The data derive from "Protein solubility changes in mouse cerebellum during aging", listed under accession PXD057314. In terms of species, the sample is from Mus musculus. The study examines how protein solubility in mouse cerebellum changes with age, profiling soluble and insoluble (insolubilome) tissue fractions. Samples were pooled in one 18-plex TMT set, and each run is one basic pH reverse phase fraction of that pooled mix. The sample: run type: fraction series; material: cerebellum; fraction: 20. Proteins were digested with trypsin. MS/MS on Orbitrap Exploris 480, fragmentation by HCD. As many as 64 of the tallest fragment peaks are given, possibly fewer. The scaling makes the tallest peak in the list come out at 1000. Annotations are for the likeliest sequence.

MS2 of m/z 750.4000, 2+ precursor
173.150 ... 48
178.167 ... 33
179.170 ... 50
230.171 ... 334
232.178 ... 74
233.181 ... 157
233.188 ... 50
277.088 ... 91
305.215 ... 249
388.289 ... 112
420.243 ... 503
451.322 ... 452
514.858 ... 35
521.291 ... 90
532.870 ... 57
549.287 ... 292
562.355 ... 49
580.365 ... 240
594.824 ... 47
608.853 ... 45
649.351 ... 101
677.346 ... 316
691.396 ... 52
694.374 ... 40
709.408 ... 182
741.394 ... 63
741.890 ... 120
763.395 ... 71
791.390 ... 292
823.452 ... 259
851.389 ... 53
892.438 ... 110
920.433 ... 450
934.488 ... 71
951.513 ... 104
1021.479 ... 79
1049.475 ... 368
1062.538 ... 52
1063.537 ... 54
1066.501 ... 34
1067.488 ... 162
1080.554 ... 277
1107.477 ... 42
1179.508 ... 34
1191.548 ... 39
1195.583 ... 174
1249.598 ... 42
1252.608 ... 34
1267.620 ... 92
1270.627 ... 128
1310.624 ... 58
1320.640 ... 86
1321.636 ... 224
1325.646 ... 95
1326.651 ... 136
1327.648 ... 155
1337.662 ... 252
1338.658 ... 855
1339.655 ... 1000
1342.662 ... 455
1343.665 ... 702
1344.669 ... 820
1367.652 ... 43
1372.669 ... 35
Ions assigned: 451.322 (y1 +K[TMTpro]), 580.365 (y2 +E), 709.408 (y3 +E), 823.452 (y4 +N), 951.513 (y5 +Q), 1080.554 (y6 +E), 420.243 (b1 +[TMTpro]-D), 549.287 (b2 +E), 677.346 (b3 +Q), 791.390 (b4 +N), 920.433 (b5 +E), 1049.475 (b6 +E), 562.355 (y2-H2O), 691.396 (y3-H2O), 934.488 (y5-NH3), 1062.538 (y6-H2O), 1063.537 (y6-NH3), 521.291 (a2), 649.351 (a3), 763.395 (a4), 892.438 (a5), 1021.479 (a6), 741.394 (p-H2O++), 741.890 (p-NH3++), 305.215 (tag ion)
Rank 1: [TMTpro]-DEQNEEK[TMTpro]
Confidence: 99%
Molecular formula: C50[13C]14H104N12[15N]4O24; Matched intensity: 41%; Neutral mass: 1498.785 Da